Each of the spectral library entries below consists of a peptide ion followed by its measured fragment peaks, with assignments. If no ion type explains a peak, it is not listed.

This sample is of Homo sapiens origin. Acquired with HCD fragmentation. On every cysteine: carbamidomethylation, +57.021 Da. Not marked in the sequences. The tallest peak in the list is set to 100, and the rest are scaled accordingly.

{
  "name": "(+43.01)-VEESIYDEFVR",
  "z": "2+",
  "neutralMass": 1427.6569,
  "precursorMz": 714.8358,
  "peaks": [[102.0553, 5, "immonium E"], [115.0871, 61, "a1"], [120.0808, 46, "immonium F"], [136.0756, 10, "immonium Y"], [143.0816, 58, "b1"], [173.1289, 6, "int SI-28"], [175.1185, 33, "y1"], [201.1236, 24, "int SI"], [259.0925, 19, "int EE"], [272.1241, 35, "b2"], [401.1677, 22, "b3"], [421.2574, 9, "y3"], [470.1874, 16, "b4-18"], [488.1983, 6, "b4"], [550.2977, 26, "y4"], [665.3256, 29, "y5"], [828.3906, 100, "y6"], [941.4648, 25, "y7"], [1028.5061, 51, "y8"], [1157.5416, 19, "y9"], [1286.5780, 23, "y10"]]
}
Conf.: confident

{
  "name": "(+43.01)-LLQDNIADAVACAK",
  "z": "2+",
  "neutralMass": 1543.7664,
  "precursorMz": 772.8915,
  "peaks": [[129.1023, 48, "a1"], [130.0865, 5, "y1-17"], [133.0432, 5, "immonium C(cam)"], [147.1132, 7, "y1"], [157.0973, 59, "b1"], [185.1290, 4, "int IA"], [200.1396, 7, "y2-18"], [201.1244, 8, "y2-17"], [218.1500, 16, "y2"], [228.1340, 9, "int NI"], [230.0777, 6, "int DN"], [232.0750, 10, "int AC"], [242.1501, 33, "int LQ"], [244.0928, 23, "int QD"], [258.1088, 11, "int ADA"], [270.1813, 38, "b2"], [303.1136, 6, "int ACA"], [331.1444, 5, "int VAC"], [343.1619, 11, "int DNI"], [357.1771, 35, "int LQD"], [358.1356, 23, "int QDN"], [361.1567, 4, "y3-17"], [378.1806, 53, "y3"], [381.2152, 6, "b3-17"], [402.1822, 4, "int AVAC"], [414.2000, 7, "int DNIA"], [449.2175, 83, "y4"], [471.2200, 20, "int LQDN"], [548.2863, 29, "y5"], [619.3237, 35, "y6"], [629.3032, 6, "y12-18^2"], [723.3743, 6, "b6-17"], [734.3499, 40, "y7"], [740.3996, 8, "b6"], [805.3872, 100, "y8"], [918.4716, 19, "y9"], [1032.5187, 20, "y10"], [1147.5410, 34, "y11"], [1258.5764, 11, "y12-17"], [1275.6052, 12, "y12"]]
}
Conf.: confident